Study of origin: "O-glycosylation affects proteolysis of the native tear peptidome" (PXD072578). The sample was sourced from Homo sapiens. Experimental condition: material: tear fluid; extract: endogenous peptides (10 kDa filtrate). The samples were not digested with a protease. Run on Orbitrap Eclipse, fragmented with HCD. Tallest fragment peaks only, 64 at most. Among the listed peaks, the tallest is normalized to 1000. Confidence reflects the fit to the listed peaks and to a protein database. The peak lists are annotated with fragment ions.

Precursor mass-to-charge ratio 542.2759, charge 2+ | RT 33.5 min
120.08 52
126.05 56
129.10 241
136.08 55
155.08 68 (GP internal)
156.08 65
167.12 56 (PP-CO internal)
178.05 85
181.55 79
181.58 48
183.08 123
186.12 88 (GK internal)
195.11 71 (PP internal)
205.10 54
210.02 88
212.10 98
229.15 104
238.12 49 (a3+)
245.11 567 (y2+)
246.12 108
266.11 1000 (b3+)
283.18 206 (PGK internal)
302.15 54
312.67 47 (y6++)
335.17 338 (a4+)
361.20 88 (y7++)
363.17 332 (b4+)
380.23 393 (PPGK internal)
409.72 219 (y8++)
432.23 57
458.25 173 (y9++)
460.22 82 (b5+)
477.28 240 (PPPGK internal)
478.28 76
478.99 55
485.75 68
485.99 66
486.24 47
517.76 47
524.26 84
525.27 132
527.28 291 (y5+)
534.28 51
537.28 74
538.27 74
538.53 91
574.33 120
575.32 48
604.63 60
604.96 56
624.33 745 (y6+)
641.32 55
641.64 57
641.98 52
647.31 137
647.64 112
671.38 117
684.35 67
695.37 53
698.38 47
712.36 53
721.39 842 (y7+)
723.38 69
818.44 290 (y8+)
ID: [-17.0265]-QGPPPPPGKPE
Conf.: 0.99
Alternative assignments: none found
Elemental formula: C50H74N12O15 | Monoisotopic mass: 1082.5397 Da | Precursor mass error: -2.2 ppm | Share of listed intensity explained: 65% | Bonds covered: 6 of 10 | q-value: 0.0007 | Order not fixed by the main ion series: Q1-G2, P7-K9, P10-E11